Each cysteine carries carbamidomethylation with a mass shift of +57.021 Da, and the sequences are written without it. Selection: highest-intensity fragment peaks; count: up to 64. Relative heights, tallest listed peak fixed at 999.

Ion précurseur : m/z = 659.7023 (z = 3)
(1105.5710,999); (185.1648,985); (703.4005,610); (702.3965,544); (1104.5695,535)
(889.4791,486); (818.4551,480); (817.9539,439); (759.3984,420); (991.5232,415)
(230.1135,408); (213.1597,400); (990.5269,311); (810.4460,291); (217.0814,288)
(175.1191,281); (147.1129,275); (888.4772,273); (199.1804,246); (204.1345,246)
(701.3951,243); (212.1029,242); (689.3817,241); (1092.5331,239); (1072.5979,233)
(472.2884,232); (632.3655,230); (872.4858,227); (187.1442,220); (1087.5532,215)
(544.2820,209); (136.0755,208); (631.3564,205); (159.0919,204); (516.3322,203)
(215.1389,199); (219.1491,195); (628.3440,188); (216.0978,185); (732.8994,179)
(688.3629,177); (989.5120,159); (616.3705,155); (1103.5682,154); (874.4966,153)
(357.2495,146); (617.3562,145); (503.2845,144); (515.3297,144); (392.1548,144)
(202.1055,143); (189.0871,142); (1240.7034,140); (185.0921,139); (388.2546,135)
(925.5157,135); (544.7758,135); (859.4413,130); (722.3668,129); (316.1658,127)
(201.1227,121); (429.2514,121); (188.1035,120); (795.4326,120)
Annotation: 147.1129 is y1 +K; 204.1345 is y2 +G; 388.2546 is y4 +AL; 503.2845 is y5 +D; 616.3705 is y6 +L; 810.4460 is y8 +GH; 1240.7034 is y12; 689.3817 is y13(2+) +H; 732.8994 is y14(2+) +S; 817.9539 is y16(2+) +GL; 874.4966 is y17(2+) +L; 230.1135 is b3 +GAT; 795.4326 is b16(2+); 212.1029 is b3-H2O; 818.4551 is y16(2+) M+1
What it could be:
1. GATLGLSHGFLLGHLDALGK, 0.99
Mods: none | Formula: C90H145N25O25 | Error: +0.4 ppm | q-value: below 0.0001 | Organism: Ectocarpus siliculosus | Observed mass: 1976.085 Da

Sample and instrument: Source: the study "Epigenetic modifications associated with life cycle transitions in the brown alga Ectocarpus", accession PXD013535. Source organism: Ectocarpus siliculosus. The sample: strain: Ec32; material: histones from isolated nuclei; extract: acid-extracted histones, SDS-PAGE gel band, protease digest. Peptides were produced with trypsin as the protease. Acquisition details: instrument Q Exactive HF-X, fragmentation HCD.